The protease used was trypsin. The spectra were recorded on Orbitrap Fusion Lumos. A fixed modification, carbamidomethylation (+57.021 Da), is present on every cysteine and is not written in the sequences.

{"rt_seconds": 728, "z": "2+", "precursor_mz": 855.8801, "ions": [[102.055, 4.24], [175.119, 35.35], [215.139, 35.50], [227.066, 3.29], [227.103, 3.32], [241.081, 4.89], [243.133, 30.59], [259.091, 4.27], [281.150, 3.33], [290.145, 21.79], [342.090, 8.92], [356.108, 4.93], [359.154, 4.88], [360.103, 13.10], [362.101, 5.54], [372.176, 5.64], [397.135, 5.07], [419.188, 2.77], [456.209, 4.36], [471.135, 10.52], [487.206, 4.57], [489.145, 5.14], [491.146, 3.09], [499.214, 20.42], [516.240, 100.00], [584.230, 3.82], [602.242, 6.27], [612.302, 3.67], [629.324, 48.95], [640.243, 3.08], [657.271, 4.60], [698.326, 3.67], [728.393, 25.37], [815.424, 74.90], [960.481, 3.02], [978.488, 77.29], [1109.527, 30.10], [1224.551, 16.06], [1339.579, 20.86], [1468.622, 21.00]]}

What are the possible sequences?
LEEDDMYSVLPEDR, high

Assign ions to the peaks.
175.119 is y1, 290.145 is y2, 419.188 is y3, 516.240 is y4, 629.324 is y5, 728.393 is y6, 815.424 is y7, 978.488 is y8, 1109.527 is y9, 1224.551 is y10, 1339.579 is y11, 1468.622 is y12, 243.133 is b2, 372.176 is b3, 487.206 is b4, 499.214 is y4-NH3, 612.302 is y5-NH3, 960.481 is y8-H2O, 215.139 is a2, 227.103 is internal PE, 241.081 is internal EE-H2O, 259.091 is internal EE, 342.090 is internal EDD-H2O, 360.103 is internal EDD, 362.101 is internal DDM, 489.145 is internal EEDD, 491.146 is internal EDDM, 102.055 is immonium E

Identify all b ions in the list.
b2, b3 and b4.

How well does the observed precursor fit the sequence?
Calculation gives m/z 855.8800, hence an error of +0.1 ppm.

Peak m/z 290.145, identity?
m/z 290.145 is labelled y2, which refers to the last 2 residues (DR), charge 1+.

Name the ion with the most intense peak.
m/z: 516.240 | Ion: y4 | Description: the last 4 residues (PEDR), charge 1+